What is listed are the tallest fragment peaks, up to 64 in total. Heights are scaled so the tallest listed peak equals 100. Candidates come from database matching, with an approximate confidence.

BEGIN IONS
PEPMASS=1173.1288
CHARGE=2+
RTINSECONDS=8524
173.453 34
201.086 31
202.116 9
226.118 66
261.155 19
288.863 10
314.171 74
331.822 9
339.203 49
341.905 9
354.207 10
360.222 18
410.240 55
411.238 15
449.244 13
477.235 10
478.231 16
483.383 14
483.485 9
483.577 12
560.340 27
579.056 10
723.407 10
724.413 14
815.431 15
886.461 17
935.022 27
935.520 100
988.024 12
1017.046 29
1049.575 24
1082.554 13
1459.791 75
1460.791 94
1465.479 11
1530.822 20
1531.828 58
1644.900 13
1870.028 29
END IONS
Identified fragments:
| m/z | ion |
|---|---|
| 1460.791 | y13 isotope |
| 1459.791 | y13 |
| 314.171 | b3 |
| 410.240 | PQIA internal |
| 339.203 | PQI internal |
| 201.086 | b2 |
| 935.022 | y17++ |
| 560.340 | y5 |
| 1530.822 | y14 |
| 261.155 | y2 |
| 360.222 | y3 |
| 886.461 | b8 |
| 815.431 | b7 |
| 477.235 | b4 |
Interpretation: AELYPQIAPNTVNNFISLVNK
Estimated confidence: probable
Elemental formula: C107H169N27O32
Intensity explained: 49%
Protein's organism: Enterocloster citroniae
Neutral mass: 2344.243 Da

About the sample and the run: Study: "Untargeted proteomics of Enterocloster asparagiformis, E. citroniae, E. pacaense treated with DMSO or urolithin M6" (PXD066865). Sample conditions: material: cell lysate; treatment: vehicle (DMSO); time: 4 h. Enzyme used for proteolysis: trypsin. Spectra from Orbitrap Fusion.